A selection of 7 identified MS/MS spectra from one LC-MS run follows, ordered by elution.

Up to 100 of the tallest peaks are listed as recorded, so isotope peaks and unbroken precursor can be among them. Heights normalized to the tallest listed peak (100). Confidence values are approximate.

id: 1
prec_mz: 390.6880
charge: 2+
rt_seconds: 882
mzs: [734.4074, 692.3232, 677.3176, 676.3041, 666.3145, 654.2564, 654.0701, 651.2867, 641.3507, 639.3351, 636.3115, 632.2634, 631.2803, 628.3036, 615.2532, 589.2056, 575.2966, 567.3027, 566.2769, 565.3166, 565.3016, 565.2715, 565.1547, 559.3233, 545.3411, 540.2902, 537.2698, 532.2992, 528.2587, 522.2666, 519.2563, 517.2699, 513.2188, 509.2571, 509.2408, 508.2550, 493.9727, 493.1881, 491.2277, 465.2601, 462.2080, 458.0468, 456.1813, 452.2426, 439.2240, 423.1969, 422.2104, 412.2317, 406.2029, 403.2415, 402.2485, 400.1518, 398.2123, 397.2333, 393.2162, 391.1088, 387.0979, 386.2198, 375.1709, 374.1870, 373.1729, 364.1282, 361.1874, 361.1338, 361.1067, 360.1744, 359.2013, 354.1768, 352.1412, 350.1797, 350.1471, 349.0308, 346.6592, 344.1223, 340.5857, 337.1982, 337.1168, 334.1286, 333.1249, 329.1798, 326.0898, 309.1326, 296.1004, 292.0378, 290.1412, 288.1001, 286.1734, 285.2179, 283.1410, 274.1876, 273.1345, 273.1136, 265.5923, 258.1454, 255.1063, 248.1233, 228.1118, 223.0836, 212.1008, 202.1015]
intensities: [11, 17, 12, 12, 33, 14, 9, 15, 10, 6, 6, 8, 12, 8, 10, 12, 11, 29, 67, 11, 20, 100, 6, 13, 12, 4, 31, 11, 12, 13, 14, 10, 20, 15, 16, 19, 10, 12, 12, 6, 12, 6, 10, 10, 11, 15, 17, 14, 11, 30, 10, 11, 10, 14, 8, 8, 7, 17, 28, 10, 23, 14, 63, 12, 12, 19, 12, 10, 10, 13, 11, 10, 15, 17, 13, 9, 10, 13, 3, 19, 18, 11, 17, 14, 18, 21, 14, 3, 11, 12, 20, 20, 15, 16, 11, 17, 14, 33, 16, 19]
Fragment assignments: 255.1063 b3-H2O, 283.1410 y5²⁺, 290.1412 y2, 361.1874 y3, 491.2277 b5, 508.2550 y4, 565.2715 y5, 566.2769 y5 isotope, 666.3145 y6
Best match: NTGFADR (high, 98%)
Protein match: Uncharacterized protein (CCNA_00375, A0A0H3C6P2)

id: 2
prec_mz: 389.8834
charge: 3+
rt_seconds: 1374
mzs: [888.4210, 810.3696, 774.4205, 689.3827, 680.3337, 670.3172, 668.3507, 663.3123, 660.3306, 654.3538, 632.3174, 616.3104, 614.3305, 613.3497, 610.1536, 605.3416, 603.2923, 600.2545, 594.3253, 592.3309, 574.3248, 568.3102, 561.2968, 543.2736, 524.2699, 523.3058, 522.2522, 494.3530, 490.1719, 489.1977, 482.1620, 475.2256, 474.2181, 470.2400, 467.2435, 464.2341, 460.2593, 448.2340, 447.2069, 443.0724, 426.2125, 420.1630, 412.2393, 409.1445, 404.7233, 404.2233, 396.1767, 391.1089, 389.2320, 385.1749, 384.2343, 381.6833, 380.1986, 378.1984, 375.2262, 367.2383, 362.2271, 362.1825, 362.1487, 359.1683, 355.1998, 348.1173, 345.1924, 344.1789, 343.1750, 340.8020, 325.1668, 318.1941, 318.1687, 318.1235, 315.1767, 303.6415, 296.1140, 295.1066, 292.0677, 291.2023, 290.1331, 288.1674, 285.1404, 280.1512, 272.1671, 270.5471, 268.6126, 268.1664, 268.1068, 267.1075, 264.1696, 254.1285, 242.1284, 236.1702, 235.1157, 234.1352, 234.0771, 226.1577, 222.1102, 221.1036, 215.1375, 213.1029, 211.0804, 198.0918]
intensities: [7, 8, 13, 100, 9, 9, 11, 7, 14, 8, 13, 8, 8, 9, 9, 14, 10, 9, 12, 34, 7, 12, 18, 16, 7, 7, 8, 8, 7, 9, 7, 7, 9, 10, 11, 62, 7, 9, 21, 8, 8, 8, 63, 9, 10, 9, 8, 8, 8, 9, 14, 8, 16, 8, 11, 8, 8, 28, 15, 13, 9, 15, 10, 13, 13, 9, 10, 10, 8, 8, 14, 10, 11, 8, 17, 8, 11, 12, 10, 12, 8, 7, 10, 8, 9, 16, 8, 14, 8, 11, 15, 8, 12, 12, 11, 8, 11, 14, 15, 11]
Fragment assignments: 345.1924 y5²⁺, 447.2069 y3-NH3, 464.2341 y3, 592.3309 y4, 689.3827 y5
Best match: VLEHPKWMK (fairly high, 85%)
Protein match: Cell shape-determining protein MreB (mreB, A0A0H3C7V4)

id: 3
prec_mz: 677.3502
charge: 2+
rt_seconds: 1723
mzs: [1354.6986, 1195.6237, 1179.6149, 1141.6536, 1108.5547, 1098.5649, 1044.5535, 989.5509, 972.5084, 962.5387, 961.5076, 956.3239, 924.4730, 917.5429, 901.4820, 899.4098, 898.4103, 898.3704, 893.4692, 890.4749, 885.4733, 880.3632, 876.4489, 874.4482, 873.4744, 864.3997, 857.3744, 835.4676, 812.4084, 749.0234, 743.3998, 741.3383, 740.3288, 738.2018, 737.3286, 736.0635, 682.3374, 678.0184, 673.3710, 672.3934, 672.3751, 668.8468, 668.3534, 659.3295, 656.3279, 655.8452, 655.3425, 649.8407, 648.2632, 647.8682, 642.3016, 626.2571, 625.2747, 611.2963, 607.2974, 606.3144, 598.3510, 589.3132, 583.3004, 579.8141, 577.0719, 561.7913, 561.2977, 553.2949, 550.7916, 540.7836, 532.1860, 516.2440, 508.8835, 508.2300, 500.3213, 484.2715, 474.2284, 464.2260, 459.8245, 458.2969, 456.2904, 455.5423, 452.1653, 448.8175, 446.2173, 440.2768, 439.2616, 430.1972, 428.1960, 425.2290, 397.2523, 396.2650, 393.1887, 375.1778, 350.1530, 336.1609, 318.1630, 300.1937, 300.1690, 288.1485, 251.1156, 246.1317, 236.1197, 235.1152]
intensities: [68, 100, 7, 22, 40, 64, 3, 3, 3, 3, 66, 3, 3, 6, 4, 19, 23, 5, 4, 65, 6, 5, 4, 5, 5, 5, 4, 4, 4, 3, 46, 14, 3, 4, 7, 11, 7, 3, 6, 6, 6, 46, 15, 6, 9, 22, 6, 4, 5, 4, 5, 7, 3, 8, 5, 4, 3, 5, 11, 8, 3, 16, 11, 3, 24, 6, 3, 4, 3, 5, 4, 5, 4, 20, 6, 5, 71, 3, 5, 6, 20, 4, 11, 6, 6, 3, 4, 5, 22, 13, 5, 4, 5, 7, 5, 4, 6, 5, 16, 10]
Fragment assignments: 375.1778 b4-H2O, 393.1887 b4, 439.2616 y4-NH3, 446.2173 b5-H2O, 456.2904 y4, 464.2260 b5, 540.7836 y10-H2O²⁺, 583.3004 a6, 589.3132 y11-H2O²⁺, 611.2963 b6, 655.3425 y6-NH3, 668.3534 precursor-H2O²⁺, 668.8468 precursor-NH3²⁺, 672.3751 y6, 682.3374 b7, 743.3998 y7, 890.4749 y8, 898.4103 b9, 899.4098 b9 isotope, 961.5076 y9, 1098.5649 y10, 1108.5547 b11, 1195.6237 y11
Best match: GTPHAFATDPLAR (high, 99%)
Protein match: DUF924 domain-containing protein (CCNA_02206, A0A0H3CA39)

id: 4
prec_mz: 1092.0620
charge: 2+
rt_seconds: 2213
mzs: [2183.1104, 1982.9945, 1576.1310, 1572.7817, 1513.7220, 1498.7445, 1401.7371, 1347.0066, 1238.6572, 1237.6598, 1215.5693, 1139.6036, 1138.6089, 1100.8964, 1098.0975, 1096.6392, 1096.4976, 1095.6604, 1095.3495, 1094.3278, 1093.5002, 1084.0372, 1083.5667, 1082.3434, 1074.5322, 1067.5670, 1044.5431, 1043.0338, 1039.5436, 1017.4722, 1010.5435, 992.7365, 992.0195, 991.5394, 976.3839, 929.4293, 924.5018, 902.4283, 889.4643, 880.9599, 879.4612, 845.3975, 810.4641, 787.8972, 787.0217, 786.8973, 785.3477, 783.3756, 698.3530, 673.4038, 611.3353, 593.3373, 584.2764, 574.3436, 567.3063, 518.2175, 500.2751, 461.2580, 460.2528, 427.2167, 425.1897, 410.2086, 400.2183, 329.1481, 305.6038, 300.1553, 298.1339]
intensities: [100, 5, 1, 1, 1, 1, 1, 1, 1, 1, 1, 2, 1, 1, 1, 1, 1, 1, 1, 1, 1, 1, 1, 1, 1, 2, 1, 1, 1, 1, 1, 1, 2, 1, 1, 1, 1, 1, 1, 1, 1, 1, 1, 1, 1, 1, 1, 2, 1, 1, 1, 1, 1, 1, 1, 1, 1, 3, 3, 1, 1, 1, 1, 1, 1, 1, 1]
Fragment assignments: 427.2167 b4, 460.2528 y4, 593.3373 b6-H2O, 611.3353 b6, 783.3756 b8, 786.8973 y15²⁺, 992.0195 y19²⁺, 1010.5435 y9, 1067.5670 y10, 1083.5667 precursor-NH3²⁺, 1138.6089 y11, 1237.6598 y12, 1238.6572 y12 isotope, 1498.7445 y14-NH3, 1572.7817 y15, 1982.9945 y19, 2183.1104 precursor
Best match: VTPEAIGDYVAGSNHVLPTSR (fairly high, 90%)
Protein match: Histidinol dehydrogenase (hisD, Q9A5V1)

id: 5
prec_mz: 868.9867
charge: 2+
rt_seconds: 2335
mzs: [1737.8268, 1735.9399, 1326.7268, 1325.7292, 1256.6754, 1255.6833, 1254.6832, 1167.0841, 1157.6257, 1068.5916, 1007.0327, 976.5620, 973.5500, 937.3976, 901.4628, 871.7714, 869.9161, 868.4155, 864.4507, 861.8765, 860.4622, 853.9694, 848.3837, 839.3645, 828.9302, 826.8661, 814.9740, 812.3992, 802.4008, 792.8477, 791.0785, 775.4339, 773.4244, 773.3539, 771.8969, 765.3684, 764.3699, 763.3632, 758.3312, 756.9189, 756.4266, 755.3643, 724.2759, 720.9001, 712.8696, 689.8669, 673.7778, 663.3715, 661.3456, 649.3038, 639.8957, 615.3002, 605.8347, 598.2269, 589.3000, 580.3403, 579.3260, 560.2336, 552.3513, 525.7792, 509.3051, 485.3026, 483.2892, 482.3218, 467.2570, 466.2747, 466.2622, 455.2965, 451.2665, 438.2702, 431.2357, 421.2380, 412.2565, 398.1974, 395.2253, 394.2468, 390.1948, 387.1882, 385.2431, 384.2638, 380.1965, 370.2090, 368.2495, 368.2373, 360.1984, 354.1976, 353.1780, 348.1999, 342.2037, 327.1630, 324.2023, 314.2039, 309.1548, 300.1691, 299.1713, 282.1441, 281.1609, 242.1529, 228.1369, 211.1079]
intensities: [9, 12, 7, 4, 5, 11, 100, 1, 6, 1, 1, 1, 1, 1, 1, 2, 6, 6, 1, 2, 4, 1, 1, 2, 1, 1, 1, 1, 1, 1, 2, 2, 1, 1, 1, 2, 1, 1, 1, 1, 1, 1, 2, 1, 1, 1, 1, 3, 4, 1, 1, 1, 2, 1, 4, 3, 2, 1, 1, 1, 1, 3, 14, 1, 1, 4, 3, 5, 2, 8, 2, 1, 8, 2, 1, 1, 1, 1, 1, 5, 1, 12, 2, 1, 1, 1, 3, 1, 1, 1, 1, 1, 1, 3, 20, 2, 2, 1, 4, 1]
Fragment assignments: 211.1079 b2-NH3, 228.1369 b2, 281.1609 b3-H2O, 282.1441 b3-NH3, 299.1713 b3, 360.1984 y4, 370.2090 internal-NAIA, 384.2638 a4, 385.2431 internal-ISLA, 394.2468 b4-H2O, 395.2253 b4-NH3, 412.2565 b4, 431.2357 y5, 455.2965 a5, 466.2622 b5-NH3, 483.2892 b5, 552.3513 a6, 579.3260 y13²⁺, 580.3403 b6, 589.3000 y7, 663.3715 y15²⁺, 773.4244 y9, 860.4622 y10, 973.5500 y11, 1157.6257 y13, 1254.6832 y14, 1255.6833 y14 isotope, 1325.7292 y15
Best match: LNAIAPPSISLASAAGGAR (high, 99%)
Protein match: MerR-family transcriptional regulator (CCNA_02822, A0A0H3CAT0)

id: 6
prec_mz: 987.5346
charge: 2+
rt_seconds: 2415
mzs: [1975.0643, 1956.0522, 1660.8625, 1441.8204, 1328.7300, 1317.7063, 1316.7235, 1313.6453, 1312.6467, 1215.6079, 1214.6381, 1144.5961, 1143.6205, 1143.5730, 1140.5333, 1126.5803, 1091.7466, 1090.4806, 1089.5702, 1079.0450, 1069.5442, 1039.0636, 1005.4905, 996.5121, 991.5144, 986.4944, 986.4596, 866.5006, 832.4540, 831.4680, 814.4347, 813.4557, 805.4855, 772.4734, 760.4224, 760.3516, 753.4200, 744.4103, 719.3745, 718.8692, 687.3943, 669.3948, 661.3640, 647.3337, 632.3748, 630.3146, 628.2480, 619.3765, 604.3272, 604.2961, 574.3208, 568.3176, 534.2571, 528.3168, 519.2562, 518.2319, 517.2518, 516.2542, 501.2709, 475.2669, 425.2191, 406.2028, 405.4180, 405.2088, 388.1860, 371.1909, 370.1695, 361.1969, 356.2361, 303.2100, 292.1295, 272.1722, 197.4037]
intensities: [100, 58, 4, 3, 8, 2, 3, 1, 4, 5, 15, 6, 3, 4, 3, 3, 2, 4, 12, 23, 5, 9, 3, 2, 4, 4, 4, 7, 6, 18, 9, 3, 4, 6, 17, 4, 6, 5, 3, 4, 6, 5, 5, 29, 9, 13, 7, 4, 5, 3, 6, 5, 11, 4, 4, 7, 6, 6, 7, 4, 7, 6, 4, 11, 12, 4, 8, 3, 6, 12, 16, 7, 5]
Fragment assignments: 292.1295 b2, 303.2100 y2, 388.1860 b3-NH3, 405.2088 b3, 475.2669 y4, 516.2542 b4-H2O, 534.2571 b4, 604.2961 y5, 630.3146 b5-NH3, 647.3337 b5, 760.4224 b6, 813.4557 b7-H2O, 814.4347 b7-NH3, 831.4680 b7, 1126.5803 y10-NH3, 1143.6205 y10, 1214.6381 y11
Best match: QYIEILAPITVEEGDKR (high, 99%)
Protein match: UDP-3-O-acyl-N-acetylglucosamine deacetylase (lpxC, A0A0H3C9F2)

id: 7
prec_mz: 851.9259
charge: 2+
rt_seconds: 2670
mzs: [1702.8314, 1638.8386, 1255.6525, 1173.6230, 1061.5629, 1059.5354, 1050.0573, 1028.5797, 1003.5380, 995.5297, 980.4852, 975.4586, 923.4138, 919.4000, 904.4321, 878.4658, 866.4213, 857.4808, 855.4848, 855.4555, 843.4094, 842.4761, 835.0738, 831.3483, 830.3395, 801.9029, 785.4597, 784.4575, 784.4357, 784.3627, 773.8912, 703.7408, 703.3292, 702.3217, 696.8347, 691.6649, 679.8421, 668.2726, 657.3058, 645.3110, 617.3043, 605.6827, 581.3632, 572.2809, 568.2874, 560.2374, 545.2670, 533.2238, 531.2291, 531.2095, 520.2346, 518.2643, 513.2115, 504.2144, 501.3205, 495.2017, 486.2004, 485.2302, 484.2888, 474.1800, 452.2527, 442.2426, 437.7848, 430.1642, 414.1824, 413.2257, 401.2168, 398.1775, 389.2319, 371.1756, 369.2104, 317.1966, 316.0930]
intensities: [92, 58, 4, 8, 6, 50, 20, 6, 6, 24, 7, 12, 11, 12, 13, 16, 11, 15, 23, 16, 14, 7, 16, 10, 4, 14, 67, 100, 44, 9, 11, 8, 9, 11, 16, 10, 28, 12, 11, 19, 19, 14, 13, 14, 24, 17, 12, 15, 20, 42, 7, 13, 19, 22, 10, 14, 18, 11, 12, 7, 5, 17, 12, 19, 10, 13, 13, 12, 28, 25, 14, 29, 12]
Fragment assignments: 317.1966 y3, 398.1775 b4-H2O, 442.2426 internal-WLAA, 484.2888 y5-NH3, 501.3205 y5, 513.2115 b5-H2O, 531.2291 b5, 679.8421 y13²⁺, 784.3627 b8-CH4SO, 784.4357 y7, 830.3395 b8-H2O, 843.4094 precursor-NH3²⁺, 855.4848 y8, 919.4000 b9, 1059.5354 y10, 1702.8314 precursor
Best match: TGWADLGM(+15.99)APWLAAAR (fairly high, 90%)
Protein match: Cobyric acid synthase (cobQ, A0A0H3C8A6)

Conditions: The analysed material came from Caulobacter vibrioides NA1000. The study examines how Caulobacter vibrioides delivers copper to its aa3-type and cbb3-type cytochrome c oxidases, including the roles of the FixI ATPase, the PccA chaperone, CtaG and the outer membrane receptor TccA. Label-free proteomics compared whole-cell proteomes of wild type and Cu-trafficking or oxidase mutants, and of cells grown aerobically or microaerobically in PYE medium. Experimental condition: strain: NA1000; material: whole cells. enzyme=trypsin. The mass spectrometer was timsTOF Pro.